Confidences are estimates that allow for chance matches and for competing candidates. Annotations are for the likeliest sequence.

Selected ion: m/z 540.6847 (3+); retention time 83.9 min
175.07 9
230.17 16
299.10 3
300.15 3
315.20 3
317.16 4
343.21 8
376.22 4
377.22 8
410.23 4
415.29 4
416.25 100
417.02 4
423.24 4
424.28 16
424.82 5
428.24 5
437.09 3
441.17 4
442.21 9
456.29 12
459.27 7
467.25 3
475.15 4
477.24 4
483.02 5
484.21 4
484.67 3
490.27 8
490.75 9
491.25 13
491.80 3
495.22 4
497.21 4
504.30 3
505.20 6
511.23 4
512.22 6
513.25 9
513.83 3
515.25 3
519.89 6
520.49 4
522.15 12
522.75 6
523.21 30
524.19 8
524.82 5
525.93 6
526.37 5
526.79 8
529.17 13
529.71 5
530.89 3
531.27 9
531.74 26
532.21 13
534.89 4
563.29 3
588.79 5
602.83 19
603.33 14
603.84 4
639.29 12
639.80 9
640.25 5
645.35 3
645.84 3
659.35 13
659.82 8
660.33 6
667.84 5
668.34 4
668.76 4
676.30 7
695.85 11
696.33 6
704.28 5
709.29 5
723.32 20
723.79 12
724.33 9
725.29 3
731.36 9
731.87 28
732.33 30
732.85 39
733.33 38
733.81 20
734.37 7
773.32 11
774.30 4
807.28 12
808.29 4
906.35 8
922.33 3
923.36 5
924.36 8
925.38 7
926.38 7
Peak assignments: 175.07 [y1], 416.25 [y3], 563.29 [y4], 773.32 [y6], 639.29 [y8 2+], 343.21 [b1], 490.27 [b2], 424.28 [b3 2+], 529.17 [b5 2+], 602.83 [b6 2+], 723.32 [b8 2+], 659.35 [b7 2+ or y5-NH3], 774.30 [y6 iso1]
Likeliest peptide: [+229.1629]-IFK[+229.1629]PLFLQR
Match confidence: confident
PTMs: a TMT 6/10/11-plex tag on the N-terminus and a TMT 6/10/11-plex tag on K3
Elemental formula: C74[13C]8H132N16[15N]2O15
Monoisotopic mass: 1619.0329 Da
Precursor error: -0.4 ppm
Intensity explained: 25%
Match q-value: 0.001
From protein: FAST kinase domain-containing protein 3, mitochondrial (FASTKD3, Q14CZ7)
Organism: Homo sapiens
Measured neutral mass: 1619.032 Da
Order taken from the database: P4-L5, L7-Q8

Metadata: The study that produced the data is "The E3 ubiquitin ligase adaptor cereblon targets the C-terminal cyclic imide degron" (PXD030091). Organisms in this study: Homo sapiens and Bos taurus. The proteins underwent trypsin digestion. Instrument: Orbitrap Fusion Lumos; fragmentation: CID. Low-resolution MS/MS; allow 0.5 m/z on fragment masses.